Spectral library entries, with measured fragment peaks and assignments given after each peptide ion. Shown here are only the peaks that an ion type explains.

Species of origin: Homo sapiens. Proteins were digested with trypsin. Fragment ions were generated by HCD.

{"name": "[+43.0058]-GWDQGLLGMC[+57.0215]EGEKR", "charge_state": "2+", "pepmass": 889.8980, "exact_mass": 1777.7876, "Mz": [159.092, 175.119, 244.092, 287.114, 301.114, 302.113, 303.213, 402.142, 489.277, 570.194, 587.221, 618.315, 680.825, 778.352, 909.391, 966.413, 1079.497, 1192.575, 1249.602], "ab": [49, 52, 26, 20, 17, 14, 26, 18, 28, 23, 72, 10, 12, 27, 18, 100, 65, 16, 43], "annotation": ["imm W", "y1", "DQ internal", "b2", "DQG internal", "WD internal", "y2", "b3", "y4", "b5-NH3", "b5", "y5", "y12-NH3^2+", "y6", "y7", "y8", "y9", "y10", "y11"]}
Est. probability: 99%

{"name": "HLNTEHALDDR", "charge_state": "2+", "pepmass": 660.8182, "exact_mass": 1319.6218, "Mz": [102.055, 110.072, 175.119, 223.156, 251.150, 290.146, 347.183, 365.195, 589.295, 592.289, 595.286, 651.813, 726.357, 732.340, 855.402, 956.446, 1031.486, 1053.459, 1070.487, 1183.576], "ab": [6, 100, 51, 84, 96, 84, 21, 5, 13, 17, 9, 14, 28, 5, 8, 17, 18, 10, 75, 15], "annotation": ["imm E", "imm H", "y1", "a2", "b2", "y2", "b3-H2O", "b3", "y5", "y10^2+", "b5", "p-H2O^2+", "y6", "b6", "y7", "y8", "b9", "y9-NH3", "y9", "y10"]}
Est. probability: 99%